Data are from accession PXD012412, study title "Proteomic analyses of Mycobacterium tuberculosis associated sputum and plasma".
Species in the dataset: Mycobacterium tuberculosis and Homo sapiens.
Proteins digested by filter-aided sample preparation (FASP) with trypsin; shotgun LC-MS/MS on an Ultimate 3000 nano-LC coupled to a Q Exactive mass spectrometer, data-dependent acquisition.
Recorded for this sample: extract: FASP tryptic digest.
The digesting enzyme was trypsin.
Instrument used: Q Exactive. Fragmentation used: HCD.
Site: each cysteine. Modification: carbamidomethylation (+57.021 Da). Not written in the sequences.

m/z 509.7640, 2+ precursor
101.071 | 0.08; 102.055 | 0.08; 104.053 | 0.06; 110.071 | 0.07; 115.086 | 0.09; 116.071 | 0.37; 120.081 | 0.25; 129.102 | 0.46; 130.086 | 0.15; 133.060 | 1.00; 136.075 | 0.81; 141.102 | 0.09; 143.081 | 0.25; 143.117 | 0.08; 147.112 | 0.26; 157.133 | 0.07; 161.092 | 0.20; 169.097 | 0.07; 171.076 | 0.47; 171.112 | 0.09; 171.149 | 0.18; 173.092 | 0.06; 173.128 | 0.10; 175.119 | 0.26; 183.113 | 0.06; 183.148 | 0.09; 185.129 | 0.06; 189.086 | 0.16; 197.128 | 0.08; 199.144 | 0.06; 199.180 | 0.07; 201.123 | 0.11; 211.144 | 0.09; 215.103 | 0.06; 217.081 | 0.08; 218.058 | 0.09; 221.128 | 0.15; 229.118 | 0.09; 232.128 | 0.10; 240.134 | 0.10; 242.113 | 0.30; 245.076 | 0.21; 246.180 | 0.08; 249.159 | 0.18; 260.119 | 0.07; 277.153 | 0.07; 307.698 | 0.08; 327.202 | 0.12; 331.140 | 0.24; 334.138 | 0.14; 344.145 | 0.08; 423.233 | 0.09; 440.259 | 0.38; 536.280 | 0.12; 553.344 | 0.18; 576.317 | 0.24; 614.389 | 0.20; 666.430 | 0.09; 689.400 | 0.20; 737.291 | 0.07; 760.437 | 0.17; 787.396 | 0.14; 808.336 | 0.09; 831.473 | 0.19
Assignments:
133.060 y1
232.128 y2
787.396 b7
215.103 y2-NH3
344.145 y3-NH3
102.055 E immonium
104.053 M immonium
Candidate sequences: {"MKGLIDEVN": "very low, 30%", "something unlisted": "moderate, 70%"}
Precursor neutral mass: 1017.513 Da